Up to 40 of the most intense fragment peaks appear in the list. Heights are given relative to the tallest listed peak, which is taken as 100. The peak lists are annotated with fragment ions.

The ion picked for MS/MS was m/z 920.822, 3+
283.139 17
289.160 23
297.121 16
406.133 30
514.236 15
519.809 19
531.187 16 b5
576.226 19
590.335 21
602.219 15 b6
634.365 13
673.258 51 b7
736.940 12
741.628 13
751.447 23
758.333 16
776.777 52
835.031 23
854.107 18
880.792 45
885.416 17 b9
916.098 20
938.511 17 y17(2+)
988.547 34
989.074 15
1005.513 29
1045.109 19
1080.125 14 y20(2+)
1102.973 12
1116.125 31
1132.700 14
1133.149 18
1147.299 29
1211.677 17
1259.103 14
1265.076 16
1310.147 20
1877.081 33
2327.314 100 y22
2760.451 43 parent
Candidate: SGEC(+57.02)PAALVGGINLLLKPNTSVQFM(+15.99)K, about even, 60%

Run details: The sample was prepared from Mus musculus. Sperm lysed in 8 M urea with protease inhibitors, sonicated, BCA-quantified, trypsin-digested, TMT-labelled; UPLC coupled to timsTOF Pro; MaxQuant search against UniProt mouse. Recorded for this sample: material: sperm from caudal epididymis; time: 8 weeks old; multiplexed genotypes: Tmem232 knockout and wild type. The digest was prepared with trypsin. The spectra were recorded on timsTOF Pro. Processing: isotope clusters collapsed and converted to charge 1; other peaks left as measured.